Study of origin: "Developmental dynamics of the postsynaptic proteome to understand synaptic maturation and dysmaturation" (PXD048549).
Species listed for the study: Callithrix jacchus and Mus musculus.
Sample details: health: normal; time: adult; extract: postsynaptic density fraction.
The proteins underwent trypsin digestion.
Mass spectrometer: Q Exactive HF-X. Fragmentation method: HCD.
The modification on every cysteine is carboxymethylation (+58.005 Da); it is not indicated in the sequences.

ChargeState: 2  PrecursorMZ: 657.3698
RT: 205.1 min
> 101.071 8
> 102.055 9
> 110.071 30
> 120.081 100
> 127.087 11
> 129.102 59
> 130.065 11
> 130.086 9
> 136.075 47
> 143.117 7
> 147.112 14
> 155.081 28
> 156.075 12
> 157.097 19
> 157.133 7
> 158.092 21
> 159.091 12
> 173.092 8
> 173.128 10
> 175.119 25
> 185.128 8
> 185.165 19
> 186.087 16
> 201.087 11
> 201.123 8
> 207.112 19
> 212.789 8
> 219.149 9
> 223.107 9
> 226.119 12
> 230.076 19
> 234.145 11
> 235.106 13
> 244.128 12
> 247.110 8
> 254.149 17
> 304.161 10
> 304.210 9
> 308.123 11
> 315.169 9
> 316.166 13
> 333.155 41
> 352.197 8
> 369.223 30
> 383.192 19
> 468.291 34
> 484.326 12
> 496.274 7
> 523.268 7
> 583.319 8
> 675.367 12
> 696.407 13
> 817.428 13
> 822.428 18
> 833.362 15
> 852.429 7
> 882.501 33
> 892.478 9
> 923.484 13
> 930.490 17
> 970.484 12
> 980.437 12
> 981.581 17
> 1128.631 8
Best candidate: NAFVSVLDVPPR
Probability: 90%
Other contenders: none
PTMs: none | Elemental formula: C60H96N16O17 | Theoretical neutral mass: 1312.7139 Da | Intensity explained: 32% | Bonds covered: 8 of 11 | Peptide ends: one end was not made by the enzyme | Order not shown by the fragments: N1-A2, S5-V6
Interpreted peaks: 120.081 imm F; 158.092 a2+; 175.119 y1+; 186.087 b2+; 333.155 b3+; 352.197 y3-NH3+; 369.223 y3+; 468.291 y4+; 583.319 y5+; 696.407 y6+; 882.501 y8+; 1128.631 y10+